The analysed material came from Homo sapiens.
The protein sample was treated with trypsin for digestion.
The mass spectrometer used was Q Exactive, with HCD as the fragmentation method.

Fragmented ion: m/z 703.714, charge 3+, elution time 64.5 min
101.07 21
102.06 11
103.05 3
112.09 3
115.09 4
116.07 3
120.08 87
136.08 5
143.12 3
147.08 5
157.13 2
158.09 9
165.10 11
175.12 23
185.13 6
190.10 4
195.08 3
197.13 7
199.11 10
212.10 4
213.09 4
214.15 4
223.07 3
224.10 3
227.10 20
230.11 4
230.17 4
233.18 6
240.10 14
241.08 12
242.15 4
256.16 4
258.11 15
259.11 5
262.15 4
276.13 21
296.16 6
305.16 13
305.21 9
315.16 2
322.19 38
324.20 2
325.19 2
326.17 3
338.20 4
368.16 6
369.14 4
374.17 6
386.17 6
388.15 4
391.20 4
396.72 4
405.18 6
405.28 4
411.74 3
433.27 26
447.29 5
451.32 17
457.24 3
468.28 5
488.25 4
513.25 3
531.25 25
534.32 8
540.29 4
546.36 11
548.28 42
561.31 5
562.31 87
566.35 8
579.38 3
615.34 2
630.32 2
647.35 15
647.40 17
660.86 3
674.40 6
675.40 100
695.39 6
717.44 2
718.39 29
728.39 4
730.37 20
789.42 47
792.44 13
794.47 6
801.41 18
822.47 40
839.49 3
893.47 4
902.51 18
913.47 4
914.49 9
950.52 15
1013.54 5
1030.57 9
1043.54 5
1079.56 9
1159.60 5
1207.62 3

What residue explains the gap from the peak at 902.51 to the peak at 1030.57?
The separation is 128.06, consistent with glutamine (Q) at residue mass 128.06.

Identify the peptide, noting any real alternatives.
[+304.2071]-QEIFQEQLAAVPEFR
Chance of being right: 99%

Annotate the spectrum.
* 175.12 = y1
* 322.19 = y2
* 548.28 = y4
* 647.35 = y5
* 718.39 = y6
* 789.42 = y7
* 902.51 = y8
* 1030.57 = y9
* 1159.60 = y10
* 433.27 = b1
* 562.31 = b2
* 675.40 = b3
* 822.47 = b4
* 950.52 = b5
* 1079.56 = b6
* 1207.62 = b7
* 158.09 = y1-NH3
* 305.16 = y2-NH3
* 531.25 = y4-NH3
* 630.32 = y5-NH3
* 1013.54 = y9-NH3
* 405.28 = a1
* 534.32 = a2
* 647.40 = a3
* 794.47 = a4
* 157.13 = internal LA-CO
* 185.13 = internal LA
* 197.13 = internal VP
* 199.11 = internal PE-CO
* 214.15 = internal QL-CO
* 227.10 = internal PE
* 230.11 = internal QE-CO
* 240.10 = internal QE-H2O
* 242.15 = internal QL
* 256.16 = internal LAA
* 258.11 = internal QE
* 276.13 = internal FQ
* 326.17 = internal VPE
* 368.16 = internal QEQ-H2O
* 374.17 = internal PEF
* 386.17 = internal QEQ
* 405.18 = internal FQE
* 101.07 = immonium Q
* 102.06 = immonium E
* 112.09 = immonium R-NH3
* 120.08 = immonium F
* 305.21 = tag ion

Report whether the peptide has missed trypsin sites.
Zero.

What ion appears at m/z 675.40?
The peak at m/z 675.40 is b3: the first 3 residues (QEI), charge 1+.